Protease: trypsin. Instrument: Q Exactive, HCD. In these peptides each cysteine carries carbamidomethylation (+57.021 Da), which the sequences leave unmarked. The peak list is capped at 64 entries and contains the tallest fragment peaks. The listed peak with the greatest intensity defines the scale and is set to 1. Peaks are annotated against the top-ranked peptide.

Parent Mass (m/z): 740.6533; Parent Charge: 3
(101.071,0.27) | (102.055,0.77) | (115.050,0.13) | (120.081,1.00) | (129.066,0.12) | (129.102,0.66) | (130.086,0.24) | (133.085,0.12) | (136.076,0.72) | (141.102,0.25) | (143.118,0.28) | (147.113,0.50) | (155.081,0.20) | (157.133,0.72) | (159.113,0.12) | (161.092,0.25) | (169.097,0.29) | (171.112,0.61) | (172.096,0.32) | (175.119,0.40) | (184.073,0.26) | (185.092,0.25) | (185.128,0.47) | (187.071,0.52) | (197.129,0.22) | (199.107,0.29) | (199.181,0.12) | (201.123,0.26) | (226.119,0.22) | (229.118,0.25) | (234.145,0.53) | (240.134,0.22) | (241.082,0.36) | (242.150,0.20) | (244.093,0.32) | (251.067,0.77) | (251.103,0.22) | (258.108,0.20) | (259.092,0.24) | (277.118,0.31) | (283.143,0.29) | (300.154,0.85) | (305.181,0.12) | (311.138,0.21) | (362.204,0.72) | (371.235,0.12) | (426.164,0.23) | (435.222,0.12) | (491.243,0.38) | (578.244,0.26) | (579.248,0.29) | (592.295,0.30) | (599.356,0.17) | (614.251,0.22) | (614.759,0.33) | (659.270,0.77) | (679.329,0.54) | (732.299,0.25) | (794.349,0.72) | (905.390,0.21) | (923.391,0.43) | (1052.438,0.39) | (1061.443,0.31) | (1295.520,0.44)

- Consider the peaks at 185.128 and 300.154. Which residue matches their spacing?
  The spacing comes out at 115.026. That corresponds to aspartate (D), residue mass 115.027.

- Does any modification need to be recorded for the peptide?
  Nope.

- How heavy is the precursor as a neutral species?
  From (m/z − 1.00728) × 3 we get 2218.938 Da.

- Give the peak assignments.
  y1 +K at 147.113, y2 +S at 234.145, y3 +A at 305.181, y4 +G at 362.204, y5 +E at 491.243, y6 +T at 592.295, y7 +S at 679.329, y8 +D at 794.349, y9 +E at 923.391, y10 +E at 1052.438, y13 +GGE at 1295.520, b2 +AL at 185.128, b3 +D at 300.154, y1-H2O at 129.102, y1-NH3 at 130.086, y9-H2O at 905.390, y15-H2O^2 at 732.299, a2 at 157.133, internal GA-CO at 101.071, internal GG at 115.050, internal GA at 129.066, internal GE at 187.071, internal LD-CO at 201.123, internal LD at 229.118, internal EE-H2O at 241.082, internal GGE at 244.093, internal EGA at 258.108, internal EE at 259.092, internal FE at 277.118, internal YF-CO at 283.143, internal YF at 311.138, internal DYF at 426.164, E immonium at 102.055, F immonium at 120.081, Y immonium at 136.076

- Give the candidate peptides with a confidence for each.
  ALDYFESVGGEEEDSTEGASK (0.99)

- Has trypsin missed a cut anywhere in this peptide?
  No, none.

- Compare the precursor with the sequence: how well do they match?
  Calculated m/z: 740.6536; error: -0.4 ppm.

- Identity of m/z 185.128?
  m/z 185.128, ion b2, the first 2 residues (AL), charge 1+.